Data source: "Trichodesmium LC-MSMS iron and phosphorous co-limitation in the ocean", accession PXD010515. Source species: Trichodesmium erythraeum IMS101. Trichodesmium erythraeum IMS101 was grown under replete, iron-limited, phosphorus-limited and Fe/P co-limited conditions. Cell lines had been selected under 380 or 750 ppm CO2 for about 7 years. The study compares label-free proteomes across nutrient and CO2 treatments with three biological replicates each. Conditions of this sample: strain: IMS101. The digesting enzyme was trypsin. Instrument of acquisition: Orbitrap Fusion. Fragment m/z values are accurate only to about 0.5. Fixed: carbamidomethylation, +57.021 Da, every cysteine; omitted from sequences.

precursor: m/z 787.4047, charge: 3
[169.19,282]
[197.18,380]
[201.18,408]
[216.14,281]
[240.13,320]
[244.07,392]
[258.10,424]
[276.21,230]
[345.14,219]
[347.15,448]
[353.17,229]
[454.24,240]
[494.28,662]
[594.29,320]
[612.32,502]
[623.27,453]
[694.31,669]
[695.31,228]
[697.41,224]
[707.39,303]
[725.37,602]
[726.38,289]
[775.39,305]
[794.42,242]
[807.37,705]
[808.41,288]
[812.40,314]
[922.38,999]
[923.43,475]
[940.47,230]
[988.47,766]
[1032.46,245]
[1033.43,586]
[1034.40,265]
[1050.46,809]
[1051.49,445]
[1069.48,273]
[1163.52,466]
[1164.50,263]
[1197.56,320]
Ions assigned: 276.21 -> y2 +EK | 347.15 -> y3 +A | 494.28 -> y4 +F | 623.27 -> y5 +E | 694.31 -> y6 +A | 807.37 -> y7 +L | 922.38 -> y8 +D | 1050.46 -> y9 +Q | 1163.52 -> y10 +I | 197.18 -> b2 +PV | 353.17 -> b4 +VG | 454.24 -> b5 +T | 612.32 -> b7 +TG | 725.37 -> b8 +L | 812.40 -> b9 +S | 940.47 -> b10 +Q | 1069.48 -> b11 +E | 1197.56 -> b12 +Q | 1032.46 -> y9-H2O | 594.29 -> b7-H2O | 707.39 -> b8-H2O | 794.42 -> b9-H2O | 169.19 -> a2 | 697.41 -> a8 | 1033.43 -> y19^2+ or y9-NH3 | 695.31 -> y6 M+1 | 726.38 -> b8 M+1 | 808.41 -> y7 M+1 | 923.43 -> y8 M+1 | 1051.49 -> y9 M+1 | 1164.50 -> y10 M+1
Sequence: PVVGTTGLSQEQIQDLAEFAEK (very strong)
Modifications: none
Formula: C103H166N26O37
Precursor mass error: +0.7 ppm
Intensity explained: 79%
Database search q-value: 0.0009
From protein: 4-hydroxy-tetrahydrodipicolinate reductase (dapB, Q10YI1)
Protein positions: 105-126